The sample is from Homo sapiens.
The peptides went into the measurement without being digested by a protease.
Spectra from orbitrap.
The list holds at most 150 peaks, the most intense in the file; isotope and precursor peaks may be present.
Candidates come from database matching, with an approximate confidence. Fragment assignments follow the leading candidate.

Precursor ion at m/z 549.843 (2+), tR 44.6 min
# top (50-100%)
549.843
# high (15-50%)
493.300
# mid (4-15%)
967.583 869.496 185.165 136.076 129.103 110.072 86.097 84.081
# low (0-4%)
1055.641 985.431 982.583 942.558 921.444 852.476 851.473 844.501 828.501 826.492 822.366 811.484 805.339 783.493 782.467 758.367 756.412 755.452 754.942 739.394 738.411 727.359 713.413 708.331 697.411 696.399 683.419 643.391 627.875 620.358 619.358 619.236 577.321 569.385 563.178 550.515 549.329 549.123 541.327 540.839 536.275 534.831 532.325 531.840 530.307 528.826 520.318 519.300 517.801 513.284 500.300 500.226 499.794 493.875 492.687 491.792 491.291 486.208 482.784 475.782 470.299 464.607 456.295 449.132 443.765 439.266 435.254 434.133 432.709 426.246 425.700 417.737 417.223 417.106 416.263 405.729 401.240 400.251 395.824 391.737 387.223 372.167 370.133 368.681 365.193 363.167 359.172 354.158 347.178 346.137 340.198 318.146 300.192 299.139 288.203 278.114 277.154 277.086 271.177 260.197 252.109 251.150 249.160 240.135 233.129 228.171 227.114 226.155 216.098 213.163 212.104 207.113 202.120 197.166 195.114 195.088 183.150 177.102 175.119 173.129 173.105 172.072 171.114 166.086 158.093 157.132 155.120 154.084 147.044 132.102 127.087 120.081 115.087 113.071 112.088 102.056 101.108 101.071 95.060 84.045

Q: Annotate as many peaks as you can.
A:
  132.102 y1
  288.203 y2
  416.263 y3
  530.307 y4
  643.391 y5
  400.251 y6++
  443.765 y7++
  500.300 y8++
  213.163 b2
  300.192 b3
  456.295 b4
  569.385 b5
  683.419 b6
  811.484 b7
  967.583 b8
  271.177 y2-NH3
  513.284 y4-NH3
  782.467 y6-NH3
  391.737 y6-NH3++
  869.496 y7-NH3
  435.254 y7-NH3++
  982.583 y8-NH3
  491.792 y8-NH3++
  439.266 b4-NH3
  475.782 b8-NH3++
  185.165 a2
  540.839 precursor-H2O++
  541.327 precursor-NH3++
  549.843 precursor++
  84.045 Q-NH3 immonium
  86.097 L/I immonium
  101.071 Q immonium
  112.088 R-NH3 immonium

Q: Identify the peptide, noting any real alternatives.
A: VLSRINQRL (0.99)